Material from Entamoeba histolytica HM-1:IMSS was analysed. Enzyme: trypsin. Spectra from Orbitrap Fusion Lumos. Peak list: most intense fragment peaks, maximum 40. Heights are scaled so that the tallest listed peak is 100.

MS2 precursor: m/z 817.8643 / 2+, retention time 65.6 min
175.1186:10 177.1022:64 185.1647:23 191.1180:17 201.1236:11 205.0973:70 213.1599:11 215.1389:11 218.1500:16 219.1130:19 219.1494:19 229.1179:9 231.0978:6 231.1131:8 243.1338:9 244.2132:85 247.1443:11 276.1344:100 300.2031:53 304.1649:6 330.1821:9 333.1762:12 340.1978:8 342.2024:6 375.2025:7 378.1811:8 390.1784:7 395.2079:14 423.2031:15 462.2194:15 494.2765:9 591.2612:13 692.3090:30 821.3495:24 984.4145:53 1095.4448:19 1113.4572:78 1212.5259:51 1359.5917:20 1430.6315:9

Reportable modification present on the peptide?
The answer is no.

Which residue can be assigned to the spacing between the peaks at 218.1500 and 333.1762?
Observed difference: 115.0262. Matching residue: aspartate (D). Residue mass: 115.0269.

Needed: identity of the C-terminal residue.
K, that is, lysine.

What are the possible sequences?
1. GFAFVEYETEEDAK	99%

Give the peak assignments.
276.1344 [b3], 1113.4572 [y9], 205.0973 [b2], 177.1022 [a2], 984.4145 [y8], 1212.5259 [y10], 692.3090 [y6], 821.3495 [y7], 1359.5917 [y11], 219.1130 [internal-FA], 219.1494 [internal-FV-CO], 1095.4448 [y9-H2O], 191.1180 [internal-FA-CO], 218.1500 [y2], 462.2194 [y4], 423.2031 [b4], 395.2079 [a4], 591.2612 [y5], 333.1762 [y3], 201.1236 [y2-NH3], 247.1443 [internal-FV], 1430.6315 [y12], 229.1179 [internal-VE], 231.0978 [internal-ET]

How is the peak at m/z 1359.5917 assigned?
The signal at m/z 1359.5917 is annotated y11: the last 11 residues (FVEYETEEDAK), charge 1+.

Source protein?
Enhancer binding protein-2, putative (EHI_182670, C4LV48), residues 42 to 55.

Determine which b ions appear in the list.
b2, b3 and b4.